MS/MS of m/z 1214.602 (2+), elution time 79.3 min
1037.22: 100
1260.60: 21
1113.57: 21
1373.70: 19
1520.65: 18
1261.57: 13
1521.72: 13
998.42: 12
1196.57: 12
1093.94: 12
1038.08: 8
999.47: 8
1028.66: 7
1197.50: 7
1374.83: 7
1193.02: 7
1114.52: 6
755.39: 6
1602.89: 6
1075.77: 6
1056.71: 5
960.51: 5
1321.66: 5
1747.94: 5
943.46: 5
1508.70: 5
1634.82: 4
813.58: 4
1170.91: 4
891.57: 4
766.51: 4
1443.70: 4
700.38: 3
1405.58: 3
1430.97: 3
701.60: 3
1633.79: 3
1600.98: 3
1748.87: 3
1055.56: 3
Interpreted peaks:
1037.22,y18++
1260.60,y11
1113.57,y10
1373.70,y12
1520.65,y13
1261.57,y11 isotope
1521.72,y13 isotope
998.42,y9
1093.94,y19++
999.47,y9 isotope
1374.83,y12 isotope
1114.52,y10 isotope
755.39,y6
1747.94,y15
891.57,b8-NH3
1633.79,y14
1748.87,y15 isotope
1055.56,b9
Proposed sequence: ELIPIDNLFLFDGGEYQTSEK, 0.99
Calculated mass: 2427.1846 Da; Explained intensity: 71%; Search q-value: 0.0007; Protein: TPR repeat (SAMN02745229_00308, A0A1M5QGN3); Organism: Butyrivibrio fibrisolvens; Stretches of unproven order: E1-L2, P4-D6, G13-E15, Y16-K21

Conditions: Experimental condition: medium: YCFA medium. The sample was digested using trypsin. Tandem mass spectra were obtained by CID. Fragment masses are of low resolution, good to about 0.5 m/z.